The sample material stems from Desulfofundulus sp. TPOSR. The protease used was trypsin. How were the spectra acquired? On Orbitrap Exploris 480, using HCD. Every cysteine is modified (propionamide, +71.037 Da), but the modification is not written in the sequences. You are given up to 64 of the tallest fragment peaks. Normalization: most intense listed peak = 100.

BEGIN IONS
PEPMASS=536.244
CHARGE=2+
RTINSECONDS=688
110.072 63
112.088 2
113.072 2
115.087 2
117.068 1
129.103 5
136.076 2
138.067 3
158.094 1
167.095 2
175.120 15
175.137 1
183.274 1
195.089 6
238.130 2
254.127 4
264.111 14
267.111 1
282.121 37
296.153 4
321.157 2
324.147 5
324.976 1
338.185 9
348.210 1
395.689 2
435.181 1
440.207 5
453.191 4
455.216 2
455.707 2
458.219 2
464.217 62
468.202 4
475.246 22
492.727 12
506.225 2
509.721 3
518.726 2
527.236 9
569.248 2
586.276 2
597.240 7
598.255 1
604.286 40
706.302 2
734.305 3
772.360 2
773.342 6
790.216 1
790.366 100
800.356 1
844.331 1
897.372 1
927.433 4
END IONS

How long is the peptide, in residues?
It has 8 residues.

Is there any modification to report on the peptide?
None to report.

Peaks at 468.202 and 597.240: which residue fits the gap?
The residue mass of glutamate (E) is 129.043, which matches the gap of 129.038.

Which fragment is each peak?
y1 = 175.120, y2 = 338.185, y3 = 475.246, y4 = 604.286, y5 = 790.366, y5²⁺ = 395.689, y6 = 927.433, y6²⁺ = 464.217, y7²⁺ = 492.727, b3 = 282.121, b4 = 468.202, b5 = 597.240, b6 = 734.305, b7 = 897.372, y1-NH3 = 158.094, y2-NH3 = 321.157, y3-NH3 = 458.219, y4-H2O = 586.276, y5-H2O = 772.360, y5-NH3 = 773.342, y6-H2O²⁺ = 455.216, y6-NH3²⁺ = 455.707, b3-H2O = 264.111, a2 = 117.068, a3 = 254.127, a4 = 440.207, a5 = 569.248, precursor-H2O²⁺ = 527.236, internal-GH-CO = 167.095, internal-GH = 195.089, internal-EH = 267.111, internal-HW-CO = 296.153, internal-HW = 324.147, internal-HWE-H2O = 435.181, internal-HWE = 453.191, Imm-H = 110.072, Imm-R-NH3 = 112.088, Imm-Y = 136.076

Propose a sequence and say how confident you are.
  SGHWEHYR - 0.99

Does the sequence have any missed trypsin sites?
Count: 0.